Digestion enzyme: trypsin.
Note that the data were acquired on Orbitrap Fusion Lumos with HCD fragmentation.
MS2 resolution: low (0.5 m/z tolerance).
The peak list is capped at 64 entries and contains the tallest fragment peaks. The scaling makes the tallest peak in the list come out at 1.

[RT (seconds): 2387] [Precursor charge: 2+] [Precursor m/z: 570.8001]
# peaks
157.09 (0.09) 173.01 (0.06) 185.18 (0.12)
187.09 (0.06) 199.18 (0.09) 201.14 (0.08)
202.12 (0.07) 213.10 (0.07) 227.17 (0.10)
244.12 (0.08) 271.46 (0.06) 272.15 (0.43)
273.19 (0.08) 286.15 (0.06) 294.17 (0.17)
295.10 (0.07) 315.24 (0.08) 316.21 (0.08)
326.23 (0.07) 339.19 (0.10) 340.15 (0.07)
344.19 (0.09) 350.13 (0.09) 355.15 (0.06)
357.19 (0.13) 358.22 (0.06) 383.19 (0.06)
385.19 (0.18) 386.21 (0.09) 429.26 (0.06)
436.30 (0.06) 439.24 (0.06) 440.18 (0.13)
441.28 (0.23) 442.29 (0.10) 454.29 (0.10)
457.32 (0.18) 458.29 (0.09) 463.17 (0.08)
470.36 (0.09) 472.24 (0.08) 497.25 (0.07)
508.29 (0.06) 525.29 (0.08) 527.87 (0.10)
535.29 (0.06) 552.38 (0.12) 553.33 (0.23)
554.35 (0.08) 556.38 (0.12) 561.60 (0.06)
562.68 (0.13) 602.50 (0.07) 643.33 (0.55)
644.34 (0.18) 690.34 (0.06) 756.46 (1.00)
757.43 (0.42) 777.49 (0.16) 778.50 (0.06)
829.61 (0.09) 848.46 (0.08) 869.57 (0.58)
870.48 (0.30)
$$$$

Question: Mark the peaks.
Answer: 173.01 is b2, 244.12 is a3, 272.15 is b3, 294.17 is y2, 357.19 is a4, 385.19 is b4, 441.28 is y3, 470.36 is a5, 556.38 is y4, 643.33 is y5, 644.34 is y5 M+1, 756.46 is y6, 757.43 is y6 M+1, 869.57 is y7, 870.48 is y7 M+1

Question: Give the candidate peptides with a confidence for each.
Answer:
1) GDVIISDFFK (prob. 99%)

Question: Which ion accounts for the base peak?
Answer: The ion y6 accounts for m/z 756.46: the last 6 residues (ISDFFK), charge 1+.

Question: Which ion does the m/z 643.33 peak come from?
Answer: The peak at m/z 643.33 is the ion y5, which here means the last 5 residues (SDFFK), charge 1+.

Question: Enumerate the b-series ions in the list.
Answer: b2, b3 and b4.

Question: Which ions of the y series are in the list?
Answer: y2, y3, y4, y5, y6 and y7.